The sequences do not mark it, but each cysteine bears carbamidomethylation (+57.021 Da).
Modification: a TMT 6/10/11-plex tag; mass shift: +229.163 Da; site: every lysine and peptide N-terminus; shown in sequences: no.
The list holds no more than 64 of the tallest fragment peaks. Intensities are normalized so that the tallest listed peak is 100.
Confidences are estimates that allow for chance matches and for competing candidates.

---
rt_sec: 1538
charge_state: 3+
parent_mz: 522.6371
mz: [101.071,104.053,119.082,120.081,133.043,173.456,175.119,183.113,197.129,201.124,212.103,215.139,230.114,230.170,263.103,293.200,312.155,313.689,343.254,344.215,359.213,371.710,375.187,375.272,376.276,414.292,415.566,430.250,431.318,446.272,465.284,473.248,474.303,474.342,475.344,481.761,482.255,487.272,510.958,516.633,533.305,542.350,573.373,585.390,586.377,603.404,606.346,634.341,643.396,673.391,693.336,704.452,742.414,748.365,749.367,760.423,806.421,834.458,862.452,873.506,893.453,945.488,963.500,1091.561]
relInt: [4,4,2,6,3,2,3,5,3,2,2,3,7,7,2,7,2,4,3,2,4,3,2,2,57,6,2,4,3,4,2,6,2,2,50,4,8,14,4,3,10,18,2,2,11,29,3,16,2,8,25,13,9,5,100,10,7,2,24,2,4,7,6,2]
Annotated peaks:
376.276	y1
475.344	y2
603.404	y3
704.452	y4
359.213	b1
430.250	b2
487.272	b3
634.341	b4
749.367	b5
862.452	b6
963.500	b7
1091.561	b8
585.390	y3-H2O
586.377	y3-NH3
344.215	y4-NH3++
945.488	b7-H2O
606.346	a4
834.458	a6
516.633	p-H2O+++
197.129	int LT-H2O
212.103	int TQ-H2O
215.139	int LT
230.114	int TQ
263.103	int FD
101.071	Imm-Q
120.081	Imm-F
230.170	whole tag
Candidates:
- EAGFDLTQVK, 99%
Mods: only the fixed ones; Molecular formula: C65[13C]8H118N14[15N]2O21; Matched intensity: 67%; Taxon: Homo sapiens; Order not fixed by the main ion series: none
Likely interfering peptide: LAQMSICSSLAR, 3+, precursor 522.62. Ions: y1 175.119, b2 414.292, y4 446.272, y5 533.305, b3 542.350, b4 673.391, y6 693.336, b5 760.423, y7 806.421, b6 873.506, y8 893.453

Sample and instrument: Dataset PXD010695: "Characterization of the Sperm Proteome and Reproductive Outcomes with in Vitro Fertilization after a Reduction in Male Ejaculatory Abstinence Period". Derived from Homo sapiens. The sample: material: sperm from semen; clinical group: normal. Protein digestion was performed with trypsin. Acquired on Orbitrap Fusion with HCD.